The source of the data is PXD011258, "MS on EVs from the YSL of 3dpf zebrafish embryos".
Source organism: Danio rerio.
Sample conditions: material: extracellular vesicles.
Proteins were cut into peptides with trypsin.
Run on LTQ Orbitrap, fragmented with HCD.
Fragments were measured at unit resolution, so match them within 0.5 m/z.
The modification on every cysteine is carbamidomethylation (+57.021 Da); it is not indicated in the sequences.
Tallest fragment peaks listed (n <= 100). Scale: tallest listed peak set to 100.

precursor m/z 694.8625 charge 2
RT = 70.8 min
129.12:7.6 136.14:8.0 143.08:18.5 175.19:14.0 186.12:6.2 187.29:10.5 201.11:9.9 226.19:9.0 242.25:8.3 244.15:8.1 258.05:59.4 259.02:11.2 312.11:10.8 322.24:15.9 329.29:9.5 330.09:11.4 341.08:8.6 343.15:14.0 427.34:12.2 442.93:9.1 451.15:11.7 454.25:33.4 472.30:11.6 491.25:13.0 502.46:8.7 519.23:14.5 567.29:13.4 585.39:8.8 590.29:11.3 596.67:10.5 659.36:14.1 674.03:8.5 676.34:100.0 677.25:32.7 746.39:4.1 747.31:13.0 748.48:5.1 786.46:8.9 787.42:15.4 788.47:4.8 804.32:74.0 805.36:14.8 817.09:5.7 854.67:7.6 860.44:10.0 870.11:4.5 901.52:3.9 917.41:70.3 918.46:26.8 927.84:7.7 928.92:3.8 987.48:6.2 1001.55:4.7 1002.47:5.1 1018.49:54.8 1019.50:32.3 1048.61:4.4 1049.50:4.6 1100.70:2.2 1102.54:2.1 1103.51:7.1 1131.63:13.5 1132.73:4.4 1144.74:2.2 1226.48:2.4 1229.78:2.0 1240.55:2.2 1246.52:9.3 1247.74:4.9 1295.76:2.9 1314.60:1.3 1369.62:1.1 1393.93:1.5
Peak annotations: b2 143.08, y1 175.19, b3 258.05, y2 322.24, a4 343.15, y3 451.15, b5-H2O 454.25, b5 472.30, b6-H2O 567.29, b6 585.39, y11²⁺ or y5-NH3 659.36, y5 676.34, y5 13C 677.25, y6-H2O 786.46, y6-NH3 787.42, y6-NH3 13C 788.47, y6 804.32, y6 13C 805.36, y7 917.41, y7 13C 918.46, y8-NH3 1001.55, y8 1018.49, y8 13C 1019.50, b10-H2O 1049.50, y9 1131.63, y9 13C 1132.73, y10 1246.52
Potential peptides:
1) AADLTIQPQEFR (prob. 0.99)
PTMs: none
Precursor mass error: +0.6 ppm
Intensity explained: 68%
Bonds covered: 9 of 11
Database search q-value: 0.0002
Order not fixed by the main ion series: P8-Q9